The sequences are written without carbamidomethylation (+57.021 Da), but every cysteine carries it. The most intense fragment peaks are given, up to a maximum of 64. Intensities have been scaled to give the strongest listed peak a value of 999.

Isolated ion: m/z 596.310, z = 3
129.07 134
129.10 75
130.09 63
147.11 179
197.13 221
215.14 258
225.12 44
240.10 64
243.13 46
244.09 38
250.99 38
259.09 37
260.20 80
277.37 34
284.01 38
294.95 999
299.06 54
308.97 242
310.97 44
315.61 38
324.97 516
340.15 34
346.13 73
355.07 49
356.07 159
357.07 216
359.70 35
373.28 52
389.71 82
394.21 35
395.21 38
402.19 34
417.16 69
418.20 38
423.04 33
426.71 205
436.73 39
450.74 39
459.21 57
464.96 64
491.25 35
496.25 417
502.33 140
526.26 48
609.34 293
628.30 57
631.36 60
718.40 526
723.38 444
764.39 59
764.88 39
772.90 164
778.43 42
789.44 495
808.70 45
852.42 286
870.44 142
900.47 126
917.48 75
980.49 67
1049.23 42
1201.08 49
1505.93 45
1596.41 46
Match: EIDRLNEQASEEILK
Confidence: 0.99
PTMs: none
Molecular formula: C75H127N21O29
Calculated monoisotopic mass: 1785.9109 Da
Share of listed intensity explained: 57%
Source protein: Protein SET (SET, Q01105)
Protein's organism: Homo sapiens
Marked peaks:
129.10	y1-H2O
130.09	y1-NH3
147.11	y1
215.14	a2
225.12	b2-H2O
243.13	b2
244.09	internal NE
259.09	internal EE
260.20	y2
340.15	b3-H2O
346.13	internal SEE
359.70	y6++
373.28	y3
417.16	internal ASEE
426.71	b7-H2O++
450.74	y8-NH3++
459.21	internal SEEI
496.25	b4-H2O
502.33	y4
526.26	b9-H2O++
609.34	b5-H2O
631.36	y5
718.40	y6
723.38	b6-H2O
764.39	y13-NH3++
772.90	y13++
789.44	y7
852.42	b7-H2O
870.44	b7
900.47	y8-NH3
917.48	y8
980.49	b8-H2O

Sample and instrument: Sample source (organism): Homo sapiens. Fragmentation was done with HCD.